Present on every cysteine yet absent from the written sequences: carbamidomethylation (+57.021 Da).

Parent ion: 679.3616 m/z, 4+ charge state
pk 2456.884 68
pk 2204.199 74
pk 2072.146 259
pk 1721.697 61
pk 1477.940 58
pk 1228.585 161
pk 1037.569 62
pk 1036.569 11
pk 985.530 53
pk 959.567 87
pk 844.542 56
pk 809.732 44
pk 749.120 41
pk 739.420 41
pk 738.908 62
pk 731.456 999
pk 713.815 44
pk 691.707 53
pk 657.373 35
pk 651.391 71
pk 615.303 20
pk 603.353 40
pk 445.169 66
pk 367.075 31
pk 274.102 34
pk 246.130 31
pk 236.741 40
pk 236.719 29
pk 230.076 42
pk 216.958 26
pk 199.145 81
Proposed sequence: VVNDNTPQAAKEPDYLDIPAFLRK
Certainty: 0.60
Alternatives: something unlisted (prob. 0.40)
Neutral mass: 2713.417 Da
Ions assigned: 731.456 is y6 | 2072.146 is y18 | 959.567 is y8 | 199.145 is b2 | 445.169 is NDNT internal | 844.542 is y7 | 230.076 is ND internal | 1036.569 is y18 2+

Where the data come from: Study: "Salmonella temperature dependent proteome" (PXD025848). Sample source (organism): Salmonella enterica subsp. enterica serovar Typhimurium str. 14028S. Experimental condition: strain: 14028s (NCTC 12023); genotype: wild type; material: whole cell lysate; treatment: growth temperature 20 °C; medium: LB medium. The proteins had been digested by trypsin. Instrument | Q Exactive.